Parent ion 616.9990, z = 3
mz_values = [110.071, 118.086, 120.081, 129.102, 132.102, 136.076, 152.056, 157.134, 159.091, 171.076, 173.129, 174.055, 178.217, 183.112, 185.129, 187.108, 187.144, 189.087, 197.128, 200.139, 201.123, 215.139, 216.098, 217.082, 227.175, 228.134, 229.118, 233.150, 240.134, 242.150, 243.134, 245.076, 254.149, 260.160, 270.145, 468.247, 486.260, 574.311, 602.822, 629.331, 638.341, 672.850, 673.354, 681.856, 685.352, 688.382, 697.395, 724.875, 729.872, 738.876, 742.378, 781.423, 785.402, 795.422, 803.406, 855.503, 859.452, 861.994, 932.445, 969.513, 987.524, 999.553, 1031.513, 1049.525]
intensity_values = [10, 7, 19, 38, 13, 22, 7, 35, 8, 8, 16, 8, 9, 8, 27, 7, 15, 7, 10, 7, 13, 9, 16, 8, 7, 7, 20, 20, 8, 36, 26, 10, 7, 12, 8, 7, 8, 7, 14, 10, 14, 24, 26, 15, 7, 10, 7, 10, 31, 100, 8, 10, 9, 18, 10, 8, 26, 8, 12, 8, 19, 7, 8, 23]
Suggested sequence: RDAKIGTIYEGASNIQL (90%)
PTMs: none | Formula: C80H133N23O27 | Calculated mass: 1847.9741 Da | Mass error: +0.6 ppm | Cleavages seen: 7 of 16 | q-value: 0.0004 | Species: Homo sapiens | Neutral mass: 1847.975 Da | Residues whose order the peaks leave open: R1-I8, Y9-G11
Peak labels:
- y1, 132.102
- y2, 260.160
- y5, 574.311
- b8, 855.503
- b11^2, 602.822
- b12^2, 638.341
- b13^2, 681.856
- b14^2, 738.876
- b15^2, 795.422
- b16^2, 859.452
- y2-18, 242.150
- y2-17, 243.134
- y7-17, 685.352
- b12-18^2, 629.331
- b13-18^2, 672.850
- b13-17^2, 673.354
- b14-18^2, 729.872
- internal GAS, 216.098
- imm. Y, 136.076

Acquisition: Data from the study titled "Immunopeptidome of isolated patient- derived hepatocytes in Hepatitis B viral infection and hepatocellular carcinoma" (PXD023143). Biological source: Homo sapiens. Recorded for this sample: extract: HLA-I bound peptides (immunoprecipitation). Protease digestion: not performed. Measured on Orbitrap Fusion Lumos (HCD).